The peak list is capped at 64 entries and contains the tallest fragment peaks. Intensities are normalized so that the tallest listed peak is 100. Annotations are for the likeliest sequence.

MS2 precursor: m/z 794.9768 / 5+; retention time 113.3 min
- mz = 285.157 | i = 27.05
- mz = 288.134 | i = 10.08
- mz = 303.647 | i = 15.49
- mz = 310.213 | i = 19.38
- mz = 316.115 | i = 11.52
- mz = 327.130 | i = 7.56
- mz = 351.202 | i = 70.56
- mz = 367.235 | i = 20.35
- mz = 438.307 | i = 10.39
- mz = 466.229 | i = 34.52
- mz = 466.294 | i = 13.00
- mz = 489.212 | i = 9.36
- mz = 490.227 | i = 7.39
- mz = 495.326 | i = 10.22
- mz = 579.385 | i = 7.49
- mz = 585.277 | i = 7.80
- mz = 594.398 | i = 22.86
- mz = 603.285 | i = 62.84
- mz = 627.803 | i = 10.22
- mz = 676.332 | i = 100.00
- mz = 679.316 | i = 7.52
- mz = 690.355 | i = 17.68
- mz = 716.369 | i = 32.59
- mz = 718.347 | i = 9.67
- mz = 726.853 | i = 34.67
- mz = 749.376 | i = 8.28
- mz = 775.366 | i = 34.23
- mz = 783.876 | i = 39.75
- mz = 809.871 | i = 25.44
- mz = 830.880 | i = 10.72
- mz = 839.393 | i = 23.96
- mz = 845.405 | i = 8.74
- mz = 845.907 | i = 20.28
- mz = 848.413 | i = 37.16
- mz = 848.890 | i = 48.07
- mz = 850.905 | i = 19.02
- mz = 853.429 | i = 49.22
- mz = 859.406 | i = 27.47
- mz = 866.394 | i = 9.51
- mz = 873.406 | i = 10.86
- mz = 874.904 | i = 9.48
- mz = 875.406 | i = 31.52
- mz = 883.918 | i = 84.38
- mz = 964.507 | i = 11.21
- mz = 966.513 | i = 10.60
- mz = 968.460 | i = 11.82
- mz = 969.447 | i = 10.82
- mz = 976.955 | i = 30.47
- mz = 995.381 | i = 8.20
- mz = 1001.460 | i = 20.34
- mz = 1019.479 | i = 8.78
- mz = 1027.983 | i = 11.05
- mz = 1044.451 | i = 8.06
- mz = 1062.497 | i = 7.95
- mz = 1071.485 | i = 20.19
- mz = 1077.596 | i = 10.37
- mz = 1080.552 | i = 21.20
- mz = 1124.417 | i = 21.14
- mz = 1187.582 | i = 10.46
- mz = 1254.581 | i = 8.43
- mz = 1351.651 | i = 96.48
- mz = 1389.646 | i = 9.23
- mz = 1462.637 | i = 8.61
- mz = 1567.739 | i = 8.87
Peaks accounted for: y3 +FGK (351.202), y4 +D (466.229), y5 +H (603.285), y6 +L (716.369), y7 +H (853.429), y8 +I (966.513), y9 +N (1080.552), y10++ +C[Propionamide] (627.803), y11 +P (1351.651), y11++ (676.332), y12++ +T (726.853), y13++ +N (783.876), y15++ +AE (883.918), y16++ +W (976.955), b5 (489.212), b9 (995.381), b10 +E (1124.417), b13 +KPI (1462.637), b15++ +VG (809.871), b16++ +V (859.406), y5-H2O (585.277), y12-NH3++ (718.347), y13-NH3++ (775.366), y14-H2O++ (839.393), y15-H2O++ (874.904), y15-NH3++ (875.406), b16-NH3++ (850.905), b19-NH3++ (1001.460), int. TW (288.134), int. PIV (310.213), int. PIVG (367.235), int. KPIV (438.307), int. PIVGVI (579.385), int. PC[Propionamide]NIHL (749.376)
Putative IDs:
1. ATGMQDEDFEKPIVGVISTWAENTPC[Propionamide]NIHLHDFGK - 90%
PTMs: propionamide on C26
Chemical formula: C175H264N46O56S2
Calculated monoisotopic mass: 3969.8666 Da
Mass error: -4.8 ppm
Explained intensity: 70%
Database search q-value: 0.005
Source protein: Dihydroxy-acid dehydratase (ilvD, Q8DRT7)
Observed mass: 3969.848 Da

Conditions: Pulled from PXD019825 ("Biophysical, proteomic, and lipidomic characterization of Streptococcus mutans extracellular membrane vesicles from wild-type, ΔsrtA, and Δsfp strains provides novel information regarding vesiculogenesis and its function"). Derived from Streptococcus mutans serotype C. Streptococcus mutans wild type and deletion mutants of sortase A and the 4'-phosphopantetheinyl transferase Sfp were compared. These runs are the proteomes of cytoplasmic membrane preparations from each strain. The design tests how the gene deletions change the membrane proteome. Recorded for this sample: material: cytoplasmic membrane; medium: Terleckyj defined medium; genotype: srtA deletion. The protease here was trypsin. Instrument = Q Exactive HF.